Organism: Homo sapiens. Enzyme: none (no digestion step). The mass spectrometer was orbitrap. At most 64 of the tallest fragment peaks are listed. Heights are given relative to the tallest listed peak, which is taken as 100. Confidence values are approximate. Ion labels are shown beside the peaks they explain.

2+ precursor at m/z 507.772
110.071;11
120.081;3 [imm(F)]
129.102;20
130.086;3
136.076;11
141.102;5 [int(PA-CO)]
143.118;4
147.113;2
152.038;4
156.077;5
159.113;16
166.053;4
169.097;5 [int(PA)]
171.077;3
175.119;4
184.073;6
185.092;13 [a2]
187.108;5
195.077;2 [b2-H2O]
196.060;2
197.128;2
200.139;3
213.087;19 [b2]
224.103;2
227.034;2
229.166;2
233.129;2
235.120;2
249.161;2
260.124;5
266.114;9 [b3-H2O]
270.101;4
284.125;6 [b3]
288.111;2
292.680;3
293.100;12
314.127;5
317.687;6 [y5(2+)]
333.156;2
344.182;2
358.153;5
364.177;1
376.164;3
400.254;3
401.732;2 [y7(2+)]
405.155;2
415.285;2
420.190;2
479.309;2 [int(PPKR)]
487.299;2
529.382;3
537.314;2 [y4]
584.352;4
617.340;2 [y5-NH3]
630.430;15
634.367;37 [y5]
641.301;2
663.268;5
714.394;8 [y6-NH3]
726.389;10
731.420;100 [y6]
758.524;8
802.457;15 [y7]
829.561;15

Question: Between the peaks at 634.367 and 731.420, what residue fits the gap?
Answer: The match is proline (P): gap 97.053, residue mass 97.053.

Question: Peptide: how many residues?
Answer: Residue count: 9.

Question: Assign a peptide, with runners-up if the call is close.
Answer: DPAPPKRSF (prob. 0.99)
Probably mixed in: SVAKTILKR (2+), giving y1 at 175.119 | b2 at 187.108 | y4 at 529.382 | y5 at 630.430 | y6 at 758.524 | y7 at 829.561